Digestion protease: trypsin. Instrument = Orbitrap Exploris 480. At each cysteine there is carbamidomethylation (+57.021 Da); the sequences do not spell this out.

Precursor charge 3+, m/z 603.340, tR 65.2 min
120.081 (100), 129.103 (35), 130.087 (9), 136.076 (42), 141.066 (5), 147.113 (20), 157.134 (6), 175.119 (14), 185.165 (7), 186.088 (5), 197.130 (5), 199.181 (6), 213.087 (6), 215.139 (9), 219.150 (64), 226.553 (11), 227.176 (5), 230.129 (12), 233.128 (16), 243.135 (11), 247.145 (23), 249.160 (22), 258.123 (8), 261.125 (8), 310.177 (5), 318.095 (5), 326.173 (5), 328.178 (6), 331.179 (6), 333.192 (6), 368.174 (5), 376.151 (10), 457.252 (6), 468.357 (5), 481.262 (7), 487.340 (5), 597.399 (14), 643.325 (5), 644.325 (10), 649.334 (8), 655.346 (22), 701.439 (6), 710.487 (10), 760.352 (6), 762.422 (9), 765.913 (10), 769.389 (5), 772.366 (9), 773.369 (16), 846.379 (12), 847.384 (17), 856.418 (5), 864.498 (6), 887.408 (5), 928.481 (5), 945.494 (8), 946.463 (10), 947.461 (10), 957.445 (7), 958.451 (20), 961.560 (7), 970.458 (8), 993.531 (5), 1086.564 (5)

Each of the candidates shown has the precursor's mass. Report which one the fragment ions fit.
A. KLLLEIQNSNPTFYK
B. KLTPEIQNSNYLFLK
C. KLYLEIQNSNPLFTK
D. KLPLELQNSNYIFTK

KLLLEIQNSNPTFYK, candidate A.

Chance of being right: 0.90
Fragment assignments: imm. F at 120.081 | y1-H2O at 129.103 | y1-NH3 at 130.087 | imm. Y at 136.076 | y1 at 147.113 | y2 at 310.177 | y5 2+ at 328.178 | y3 at 457.252 | b4 at 468.357 | b5 at 597.399 | y5 at 655.346 | b6 at 710.487 | y6 at 769.389 | y7 at 856.418 | y8 at 970.458